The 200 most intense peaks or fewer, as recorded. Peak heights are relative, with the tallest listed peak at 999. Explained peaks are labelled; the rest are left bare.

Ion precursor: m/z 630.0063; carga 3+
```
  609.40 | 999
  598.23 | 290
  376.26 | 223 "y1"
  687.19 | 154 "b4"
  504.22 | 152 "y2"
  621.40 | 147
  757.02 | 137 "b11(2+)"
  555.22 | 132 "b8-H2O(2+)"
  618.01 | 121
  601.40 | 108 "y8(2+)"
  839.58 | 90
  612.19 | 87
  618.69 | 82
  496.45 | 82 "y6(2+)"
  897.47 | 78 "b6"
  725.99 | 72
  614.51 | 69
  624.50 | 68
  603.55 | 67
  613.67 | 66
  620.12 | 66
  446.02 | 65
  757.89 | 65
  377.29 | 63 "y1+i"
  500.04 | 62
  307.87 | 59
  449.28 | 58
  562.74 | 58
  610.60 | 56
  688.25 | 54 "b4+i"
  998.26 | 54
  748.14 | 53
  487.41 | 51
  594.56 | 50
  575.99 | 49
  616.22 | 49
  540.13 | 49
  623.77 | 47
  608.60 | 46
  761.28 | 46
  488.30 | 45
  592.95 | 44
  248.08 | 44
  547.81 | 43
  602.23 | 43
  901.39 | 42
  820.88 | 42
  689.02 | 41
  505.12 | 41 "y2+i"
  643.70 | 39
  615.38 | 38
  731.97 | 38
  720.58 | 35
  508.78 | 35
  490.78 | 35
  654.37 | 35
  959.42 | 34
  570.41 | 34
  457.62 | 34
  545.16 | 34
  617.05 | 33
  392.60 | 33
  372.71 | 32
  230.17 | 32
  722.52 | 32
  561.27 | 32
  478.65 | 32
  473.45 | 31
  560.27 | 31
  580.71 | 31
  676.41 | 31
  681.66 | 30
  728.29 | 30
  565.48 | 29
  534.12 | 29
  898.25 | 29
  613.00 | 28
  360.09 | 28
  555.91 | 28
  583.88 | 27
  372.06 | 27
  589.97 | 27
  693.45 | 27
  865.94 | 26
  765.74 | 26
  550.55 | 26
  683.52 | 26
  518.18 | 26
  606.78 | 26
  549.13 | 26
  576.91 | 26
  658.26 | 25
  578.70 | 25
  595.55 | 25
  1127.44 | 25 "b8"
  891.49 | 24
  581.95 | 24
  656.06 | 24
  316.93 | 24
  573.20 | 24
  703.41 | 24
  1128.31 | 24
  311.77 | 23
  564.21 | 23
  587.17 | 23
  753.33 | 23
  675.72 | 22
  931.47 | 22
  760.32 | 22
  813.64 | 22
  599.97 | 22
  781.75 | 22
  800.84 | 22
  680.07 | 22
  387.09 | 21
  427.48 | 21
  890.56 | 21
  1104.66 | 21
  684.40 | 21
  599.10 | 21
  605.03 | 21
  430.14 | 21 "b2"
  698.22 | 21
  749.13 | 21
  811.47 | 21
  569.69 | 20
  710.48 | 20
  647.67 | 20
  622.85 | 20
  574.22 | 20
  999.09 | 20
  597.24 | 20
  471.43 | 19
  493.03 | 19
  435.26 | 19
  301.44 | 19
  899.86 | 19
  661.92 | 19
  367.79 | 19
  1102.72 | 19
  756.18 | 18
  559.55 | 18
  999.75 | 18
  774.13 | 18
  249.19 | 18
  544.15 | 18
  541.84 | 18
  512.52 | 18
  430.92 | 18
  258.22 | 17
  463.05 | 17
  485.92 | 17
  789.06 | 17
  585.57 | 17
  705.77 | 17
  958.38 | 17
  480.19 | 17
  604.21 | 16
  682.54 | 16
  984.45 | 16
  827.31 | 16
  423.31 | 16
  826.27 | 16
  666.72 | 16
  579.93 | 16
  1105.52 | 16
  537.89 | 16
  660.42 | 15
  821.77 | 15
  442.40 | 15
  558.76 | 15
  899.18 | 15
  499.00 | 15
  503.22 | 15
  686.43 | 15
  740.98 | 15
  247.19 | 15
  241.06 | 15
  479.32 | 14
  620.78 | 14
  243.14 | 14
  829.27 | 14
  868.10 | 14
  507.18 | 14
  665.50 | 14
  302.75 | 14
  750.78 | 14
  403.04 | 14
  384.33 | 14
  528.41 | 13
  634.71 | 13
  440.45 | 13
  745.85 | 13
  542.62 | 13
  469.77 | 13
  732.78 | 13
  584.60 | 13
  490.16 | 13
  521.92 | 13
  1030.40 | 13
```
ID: [+229.1629]-EAEQPLTEEQQK[+229.1629]
Estimated confidence: firm
Next best: none found
Modifications: a TMT 6/10/11-plex tag on the N-terminus and a TMT 6/10/11-plex tag on K12; Elemental formula: C75[13C]8H136N18[15N]2O29; Calculated monoisotopic mass: 1886.9991 Da; Precursor error: -1.1 ppm; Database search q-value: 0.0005; Protein match: Myosin-2 heavy chain (PAPYR_185, A0ABQ8UV24); Location: 7520-7531; Organism: Paratrimastix pyriformis; Observed mass: 1886.997 Da; Residues the ladder does not order: E1-A2, E3-Q4, P5-L6, T7-E8, E9-Q10

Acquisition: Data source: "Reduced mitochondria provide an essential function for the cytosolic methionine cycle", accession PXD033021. This sample is of Paratrimastix pyriformis origin. Recorded for this sample: material: cells; tmt channels: differential centrifugation subcellular fractions (LOPIT). Enzymatic digestion was performed using trypsin. Recorded with CID fragmentation (instrument: Orbitrap Fusion). Fragment masses are of low resolution, good to about 0.5 m/z.